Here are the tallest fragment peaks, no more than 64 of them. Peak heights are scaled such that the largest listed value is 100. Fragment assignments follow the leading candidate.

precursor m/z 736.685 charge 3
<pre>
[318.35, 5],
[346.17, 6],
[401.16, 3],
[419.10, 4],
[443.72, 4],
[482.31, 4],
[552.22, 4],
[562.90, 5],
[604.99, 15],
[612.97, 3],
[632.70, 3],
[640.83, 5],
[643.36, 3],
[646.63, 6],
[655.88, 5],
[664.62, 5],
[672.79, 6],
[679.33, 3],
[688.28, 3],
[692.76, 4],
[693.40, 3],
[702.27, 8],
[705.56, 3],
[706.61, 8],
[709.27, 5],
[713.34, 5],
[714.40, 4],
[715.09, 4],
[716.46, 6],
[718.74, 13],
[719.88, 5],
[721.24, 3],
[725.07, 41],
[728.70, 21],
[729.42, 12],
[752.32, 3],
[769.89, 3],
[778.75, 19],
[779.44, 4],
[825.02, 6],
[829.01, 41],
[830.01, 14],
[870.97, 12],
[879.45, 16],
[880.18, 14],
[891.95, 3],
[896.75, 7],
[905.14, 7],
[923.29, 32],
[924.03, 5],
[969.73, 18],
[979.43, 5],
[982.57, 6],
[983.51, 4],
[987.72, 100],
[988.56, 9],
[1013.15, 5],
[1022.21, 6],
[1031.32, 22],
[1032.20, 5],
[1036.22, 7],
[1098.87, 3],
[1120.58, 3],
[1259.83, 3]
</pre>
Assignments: 702.27 (y6) | 604.99 (y10^2) | 728.70 (y12^2) | 778.75 (y13^2) | 829.01 (y14^2) | 879.45 (y15^2) | 923.29 (y16^2) | 987.72 (y17^2) | 552.22 (b5) | 752.32 (b7) | 346.17 (b3-H2O) | 1031.32 (y18^2 or b18^2)
Top candidate: FSESTTVFTGQC(+71.04)FIDRNGK
Confidence: 65%

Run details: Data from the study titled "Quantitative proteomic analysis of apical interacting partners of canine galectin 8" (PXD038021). The material is from Canis lupus familiaris. The sample: treatment: GST-galectin 8 pull-down; extract: apical biotinylation and two-step affinity purification. Digested with trypsin. The mass spectrometer used was LTQ Orbitrap Elite, with CID as the fragmentation method. The fragment scans are low resolution (about ±0.5 m/z).